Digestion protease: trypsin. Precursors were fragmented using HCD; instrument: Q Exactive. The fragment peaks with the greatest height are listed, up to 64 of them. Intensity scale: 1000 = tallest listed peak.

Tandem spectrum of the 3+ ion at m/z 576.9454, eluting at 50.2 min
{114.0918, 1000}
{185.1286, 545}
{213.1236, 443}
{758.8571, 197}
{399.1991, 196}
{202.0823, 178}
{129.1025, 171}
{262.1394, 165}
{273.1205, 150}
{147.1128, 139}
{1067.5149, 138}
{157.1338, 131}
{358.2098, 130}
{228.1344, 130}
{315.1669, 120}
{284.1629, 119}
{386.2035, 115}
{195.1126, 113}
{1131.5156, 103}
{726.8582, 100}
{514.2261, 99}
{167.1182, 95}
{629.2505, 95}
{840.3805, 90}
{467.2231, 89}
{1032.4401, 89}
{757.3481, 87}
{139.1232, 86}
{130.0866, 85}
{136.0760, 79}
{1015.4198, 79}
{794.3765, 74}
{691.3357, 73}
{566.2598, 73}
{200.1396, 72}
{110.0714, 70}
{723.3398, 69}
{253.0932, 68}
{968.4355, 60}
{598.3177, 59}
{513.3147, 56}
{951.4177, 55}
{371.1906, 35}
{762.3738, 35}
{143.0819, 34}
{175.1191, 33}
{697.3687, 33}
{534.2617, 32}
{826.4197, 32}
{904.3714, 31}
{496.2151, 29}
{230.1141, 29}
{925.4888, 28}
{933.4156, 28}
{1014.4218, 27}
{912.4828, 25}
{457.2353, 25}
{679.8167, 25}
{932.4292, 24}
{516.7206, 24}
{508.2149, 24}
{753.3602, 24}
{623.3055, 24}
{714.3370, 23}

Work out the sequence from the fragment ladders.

Precursor record: m/z 576.9454 | charge 3+ | neutral mass 1727.814 Da.

y ions read from the C-terminal end; the starting point is water plus a proton (19.018):
y1 147.1128: +128.0950 = K
y2 262.1394: +115.0266 = D
y3 399.1991: +137.0597 = H
y4 514.2261: +115.0270 = D
y5 629.2505: +115.0244 = D
y6 757.3481: +128.0976 = K
y8 1032.4401: +275.0920 = possibly M(+15.99) + Q
y9 1131.5156: +99.0755 = V
Mass difference, last y ion to MH+: 597.31 = a stretch of undetermined residues

b ladder, read from the N-terminal end, beginning with a proton (1.007):
b ion 213.1236: +212.1163 = a stretch of undetermined residues
b ion 284.1629: +71.0393 = A
b ion 371.1906: +87.0277 = S
b ion 598.3177: +227.1271 = possibly A + R, or L/I + N, or Q + V

The steps fix <gap 212.1163>AS<gap 227.1271>V<gap 275.0920>KDDHDK, where a mass stands for residues that they leave open.

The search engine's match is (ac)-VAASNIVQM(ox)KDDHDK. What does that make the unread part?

212.1163 Da is (ac)-VA, whose residues add up to 212.116.
227.1271 Da is NI, whose residues add up to 227.127.
275.0920 Da is QM(ox), whose residues add up to 275.094.
Whole peptide: calculated 1727.815 Da, measured 1727.814.

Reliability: probable
Fragment matches:
110.0714: immonium H
114.0918: a1
129.1025: y1-H2O
130.0866: y1-NH3
143.0819: int AA
147.1128: y1
185.1286: a2
195.1126: b2-H2O
200.1396: int NI-CO
202.0823: int SN
213.1236: b2
228.1344: int NI
230.1141: int AAS
253.0932: int DH
262.1394: y2
273.1205: int ASN
284.1629: b3
315.1669: int SNI
371.1906: b4
386.2035: int ASNI
399.1991: y3
467.2231: b5-H2O
496.2151: y4-H2O
508.2149: y8-NH3++
514.2261: y4
516.7206: y8++
534.2617: y9-CH4SO++
566.2598: y9++
598.3177: b6
629.2505: y5
679.8167: y11++
691.3357: y12-CH4SO++
714.3370: y12-H2O++
723.3398: y12++
726.8582: y13-CH4SO++
757.3481: y6
758.8571: y13++
762.3738: y14-CH4SO++
794.3765: y14++
840.3805: y7-CH4SO
1014.4218: y8-H2O
1015.4198: y8-NH3
1032.4401: y8
1067.5149: y9-CH4SO
1131.5156: y9